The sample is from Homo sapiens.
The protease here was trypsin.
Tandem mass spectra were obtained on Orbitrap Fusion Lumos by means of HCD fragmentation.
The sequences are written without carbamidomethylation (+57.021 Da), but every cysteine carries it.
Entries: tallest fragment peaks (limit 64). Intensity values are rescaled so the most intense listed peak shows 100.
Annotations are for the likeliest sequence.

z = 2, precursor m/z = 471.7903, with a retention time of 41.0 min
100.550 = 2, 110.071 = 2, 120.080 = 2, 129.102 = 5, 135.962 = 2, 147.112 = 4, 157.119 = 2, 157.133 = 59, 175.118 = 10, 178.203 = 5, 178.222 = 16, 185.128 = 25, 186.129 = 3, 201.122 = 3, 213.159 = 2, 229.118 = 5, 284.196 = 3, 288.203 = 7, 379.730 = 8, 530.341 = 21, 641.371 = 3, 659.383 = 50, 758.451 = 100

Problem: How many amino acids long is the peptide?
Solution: It contains 7 residues.

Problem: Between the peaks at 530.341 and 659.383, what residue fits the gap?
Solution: They sit 129.042 apart, and that matches glutamate (E) (residue mass 129.043).

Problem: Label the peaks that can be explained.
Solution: 758.451 [y5] | 157.133 [a2] | 659.383 [y4] | 185.128 [b2] | 530.341 [y3] | 175.118 [y1] | 379.730 [y5 2+] | 288.203 [y2] | 229.118 [internal-VE] | 641.371 [y4-H2O] | 201.122 [internal-VE-CO] | 284.196 [b3] | 186.129 [b2 M+1] | 213.159 [internal-IV]

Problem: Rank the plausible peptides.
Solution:
- AIVEK(gg)LR: 0.99

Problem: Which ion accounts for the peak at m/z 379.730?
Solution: Identity of m/z 379.730: y5 2+ - the last 5 residues (VEKLR), charge 2+.